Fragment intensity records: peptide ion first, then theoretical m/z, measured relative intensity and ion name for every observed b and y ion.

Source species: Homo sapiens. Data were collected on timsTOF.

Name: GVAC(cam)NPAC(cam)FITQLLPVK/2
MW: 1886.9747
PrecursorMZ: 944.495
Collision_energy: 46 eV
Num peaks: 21
228.134 21 b3
343.234 100 y3
388.165 11 b4
456.318 67 y4
502.208 78 b5
569.402 95 y5
599.261 53 b6
670.298 19 b7
697.461 45 y6
798.508 83 y7
830.328 3 b8
911.592 42 y8
977.397 3 b9
1058.661 33 y9
1090.481 14 b10
1191.529 12 b11
1218.692 17 y10
1289.729 20 y11
1386.781 21 y12
1432.671 11 b13
1500.824 14 y13

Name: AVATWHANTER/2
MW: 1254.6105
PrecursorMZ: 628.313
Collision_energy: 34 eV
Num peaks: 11
242.150 57 b3
343.198 60 b4
405.209 59 y3
519.252 63 y4
590.289 60 y5
666.336 16 b6
727.348 100 y6
913.427 62 y7
952.464 36 b9
1014.475 49 y8
1085.512 60 y9

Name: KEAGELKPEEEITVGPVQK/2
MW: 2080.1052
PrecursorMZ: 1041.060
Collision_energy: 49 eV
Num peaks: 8
515.246 77 b5
528.314 83 y5
627.382 39 y6
628.330 61 b6
756.425 100 b7
970.557 52 y9
1099.599 12 y10
1325.695 81 y12

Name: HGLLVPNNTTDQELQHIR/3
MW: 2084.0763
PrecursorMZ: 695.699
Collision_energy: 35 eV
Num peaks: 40
288.203 12 y2
308.172 28 b3
309.192 12 b6^2
333.706 15 y5^2
421.256 16 b4
423.235 16 b8^2
425.262 22 y3
462.257 1 y7^2
473.759 13 b9^2
519.770 10 y8^2
520.324 100 b5
524.283 6 b10^2
553.320 27 y4
570.294 21 y9^2
581.796 9 b11^2
617.377 7 b6
620.818 11 y10^2
666.405 27 y5
677.839 6 y11^2
710.347 11 b13^2
731.420 13 b7
734.861 9 y12^2
766.889 9 b14^2
783.387 24 y13^2
795.447 16 y6
832.921 9 y14^2
845.463 15 b8
889.463 6 y15^2
899.448 5 b16^2
923.506 19 y7
946.005 11 y16^2
946.510 10 b9
974.516 14 y17^2
1038.533 16 y8
1047.558 3 b10
1139.580 16 y9
1240.628 5 y10
1354.671 8 y11
1419.686 3 b13
1565.767 4 y13

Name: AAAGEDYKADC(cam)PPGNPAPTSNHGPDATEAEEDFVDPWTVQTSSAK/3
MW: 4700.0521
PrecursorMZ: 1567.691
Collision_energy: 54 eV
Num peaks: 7
515.210 84 b6
821.436 56 y8
992.432 64 b10
1104.568 80 y10
1106.008 100 y20^2
1219.595 49 y11
1592.721 94 y30^2

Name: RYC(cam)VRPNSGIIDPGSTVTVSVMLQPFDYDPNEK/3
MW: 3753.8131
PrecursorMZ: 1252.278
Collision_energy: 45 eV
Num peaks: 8
487.251 91 y4
716.362 86 b12^2
735.372 58 b5
1124.490 74 y9
1195.601 100 b22^2
1252.143 22 b23^2
1252.548 22 y10
1431.716 33 b12

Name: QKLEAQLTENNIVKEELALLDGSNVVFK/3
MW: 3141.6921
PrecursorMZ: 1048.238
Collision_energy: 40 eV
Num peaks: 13
294.181 60 y2
492.318 62 y4
698.383 41 b6
750.414 100 y7
767.412 52 y14^2
805.449 82 b14^2
811.467 94 b7
865.441 82 y8
869.970 95 b15^2
978.525 52 y9
1083.094 74 b19^2
1091.609 26 y10
1162.647 10 y11

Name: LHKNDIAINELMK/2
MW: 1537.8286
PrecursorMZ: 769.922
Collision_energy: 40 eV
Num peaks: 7
251.150 81 b2
278.153 42 y2
608.315 62 b5
634.323 100 y5
818.444 38 y7
1160.598 56 y10
1288.693 51 y11

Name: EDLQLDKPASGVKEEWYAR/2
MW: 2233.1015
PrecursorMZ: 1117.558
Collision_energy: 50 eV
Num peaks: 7
486.219 58 b4
595.299 38 y4
714.330 100 b6
842.425 56 b7
939.478 39 b8
1010.515 64 b9
1392.691 9 y12